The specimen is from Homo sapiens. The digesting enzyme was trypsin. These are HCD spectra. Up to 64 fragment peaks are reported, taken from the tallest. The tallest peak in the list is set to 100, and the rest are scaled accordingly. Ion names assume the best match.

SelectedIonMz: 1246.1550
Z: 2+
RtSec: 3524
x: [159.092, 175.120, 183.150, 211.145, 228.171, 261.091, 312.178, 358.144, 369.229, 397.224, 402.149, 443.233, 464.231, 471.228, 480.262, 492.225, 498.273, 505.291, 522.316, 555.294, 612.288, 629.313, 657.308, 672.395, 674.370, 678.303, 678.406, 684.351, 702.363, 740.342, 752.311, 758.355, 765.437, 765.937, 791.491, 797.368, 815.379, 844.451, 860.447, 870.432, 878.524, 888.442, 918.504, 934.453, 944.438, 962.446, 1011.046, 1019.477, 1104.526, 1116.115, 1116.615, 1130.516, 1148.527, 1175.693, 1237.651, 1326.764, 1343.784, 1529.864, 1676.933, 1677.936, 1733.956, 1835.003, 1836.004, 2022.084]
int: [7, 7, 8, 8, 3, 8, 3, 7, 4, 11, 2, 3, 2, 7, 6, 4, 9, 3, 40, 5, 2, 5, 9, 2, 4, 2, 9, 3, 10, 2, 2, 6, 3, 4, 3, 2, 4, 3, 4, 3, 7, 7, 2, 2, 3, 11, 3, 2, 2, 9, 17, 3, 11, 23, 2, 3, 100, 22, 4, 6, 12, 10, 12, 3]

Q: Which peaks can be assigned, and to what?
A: y1 (175.120); y2 (312.178); y4 (522.316); y6 (678.406); y7 (791.491); y8 (878.524); y11 (1175.693); y13 (1343.784); y13 2+ (672.395); y14 (1529.864); y14 2+ (765.437); y15 (1676.933); y16 (1733.956); y17 (1835.003); y18 2+ (1011.046); y20 2+ (1116.115); b2 (261.091); b3 (358.144); b4 (471.228); b5 (657.308); b6 (758.355); b7 (815.379); b8 (962.446); b9 (1148.527); y4-NH3 (505.291); y13-NH3 (1326.764); b6-H2O (740.342); b7-H2O (797.368); b8-H2O (944.438); b9-H2O (1130.516); a4 (443.233); a5 (629.313); a8 (934.453); precursor-NH3 2+ (1237.651); internal PL-CO (183.150); internal PL (211.145); internal PLW (397.224); internal WTGF (492.225); internal PLWT (498.273); internal PLWTG (555.294); internal PLWTGF (702.363); Imm-W (159.092); y14 2+ iso1 (765.937); y20 2+ iso1 (1116.615); y15 iso1 (1677.936); y17 iso1 (1836.004)

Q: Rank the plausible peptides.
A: MEPLWTGFWPAPSLSLGVPLHR - 99%

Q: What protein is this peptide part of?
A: RUS family member 1 (RUSF1, Q96GQ5), residues 314 to 335.

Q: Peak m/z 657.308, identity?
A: You are looking at b5 at m/z 657.308, which corresponds to the first 5 residues (MEPLW), charge 1+.